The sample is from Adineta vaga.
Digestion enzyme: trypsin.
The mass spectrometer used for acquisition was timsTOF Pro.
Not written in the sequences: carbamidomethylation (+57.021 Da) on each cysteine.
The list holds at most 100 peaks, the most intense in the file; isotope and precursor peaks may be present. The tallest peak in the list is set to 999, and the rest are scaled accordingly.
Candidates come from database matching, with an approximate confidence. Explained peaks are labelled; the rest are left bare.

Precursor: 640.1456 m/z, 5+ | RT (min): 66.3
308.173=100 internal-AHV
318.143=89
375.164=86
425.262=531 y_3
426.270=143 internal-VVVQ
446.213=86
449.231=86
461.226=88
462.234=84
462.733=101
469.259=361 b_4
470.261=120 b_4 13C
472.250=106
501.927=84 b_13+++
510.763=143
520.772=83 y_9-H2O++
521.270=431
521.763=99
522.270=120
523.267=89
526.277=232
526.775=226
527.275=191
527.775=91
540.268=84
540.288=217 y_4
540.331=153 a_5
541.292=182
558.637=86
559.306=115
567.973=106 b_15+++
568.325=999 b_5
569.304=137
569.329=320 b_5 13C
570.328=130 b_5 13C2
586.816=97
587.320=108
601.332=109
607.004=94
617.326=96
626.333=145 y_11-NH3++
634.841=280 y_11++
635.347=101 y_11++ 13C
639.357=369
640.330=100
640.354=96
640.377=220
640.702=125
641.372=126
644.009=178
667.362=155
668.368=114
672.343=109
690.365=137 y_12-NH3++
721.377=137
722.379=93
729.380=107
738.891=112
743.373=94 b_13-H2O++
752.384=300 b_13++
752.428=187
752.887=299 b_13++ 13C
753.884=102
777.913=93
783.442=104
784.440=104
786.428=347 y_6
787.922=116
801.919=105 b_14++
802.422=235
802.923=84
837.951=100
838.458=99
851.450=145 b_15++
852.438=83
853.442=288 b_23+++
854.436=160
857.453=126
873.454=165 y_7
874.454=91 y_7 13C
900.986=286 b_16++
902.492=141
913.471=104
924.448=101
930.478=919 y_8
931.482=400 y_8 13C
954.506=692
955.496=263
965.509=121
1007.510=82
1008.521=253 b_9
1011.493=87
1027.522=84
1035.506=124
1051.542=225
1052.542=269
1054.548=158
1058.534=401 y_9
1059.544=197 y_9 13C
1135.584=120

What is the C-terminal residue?
R, arginine.

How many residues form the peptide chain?
Residues: 28.

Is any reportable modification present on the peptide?
No, none.

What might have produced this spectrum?
FIAHVPLDDEKTHVVVQPIQGSFVDHLR (confidence 0.99)